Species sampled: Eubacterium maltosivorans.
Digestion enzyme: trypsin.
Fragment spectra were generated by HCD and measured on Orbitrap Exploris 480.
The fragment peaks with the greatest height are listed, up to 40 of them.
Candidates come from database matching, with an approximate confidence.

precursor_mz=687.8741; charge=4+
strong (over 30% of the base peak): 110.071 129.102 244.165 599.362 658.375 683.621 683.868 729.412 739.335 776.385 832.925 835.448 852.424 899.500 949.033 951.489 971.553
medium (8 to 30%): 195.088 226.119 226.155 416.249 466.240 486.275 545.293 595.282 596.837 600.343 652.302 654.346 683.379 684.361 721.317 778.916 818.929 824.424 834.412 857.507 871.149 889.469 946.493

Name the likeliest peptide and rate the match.
* HGATVEGSIVKIDEDLLNKALETAPK	0.99

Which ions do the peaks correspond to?
- 244.165: y2 +PK
- 416.249: y4 +TA
- 545.293: y5 +E
- 658.375: y6 +L
- 729.412: y7 +A
- 857.507: y8 +K
- 971.553: y9 +N
- 486.275: y9++
- 599.362: y11++ +LL
- 778.916: y14++ +DED
- 835.448: y15++ +I
- 899.500: y16++ +K
- 949.033: y17++ +V
- 871.149: y25+++
- 195.088: b2 +HG
- 466.240: b5 +ATV
- 595.282: b6 +E
- 652.302: b7 +G
- 739.335: b8 +S
- 852.424: b9 +I
- 951.489: b10 +V
- 596.837: b12++ +KI
- 654.346: b13++ +D
- 776.385: b15++ +ED
- 832.925: b16++ +L
- 889.469: b17++ +L
- 946.493: b18++ +N
- 129.102: y1-H2O
- 226.155: y2-H2O
- 834.412: b9-H2O
- 824.424: a9
- 683.621: precursor-NH3++++
- 110.071: imm(H)
- 683.868: precursor-NH3++++ isotope

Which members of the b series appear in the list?
b2, b5, b6, b7, b8, b9, b10, b12, b13, b15, b16, b17 and b18.

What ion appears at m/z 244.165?
m/z 244.165 is y2: the last 2 residues (PK), charge 1+.

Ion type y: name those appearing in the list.
y2, y4, y5, y6, y7, y8, y9, y11, y14, y15, y16, y17 and y25.

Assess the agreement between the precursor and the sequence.
Calc. m/z 687.8749, error -1.2 ppm.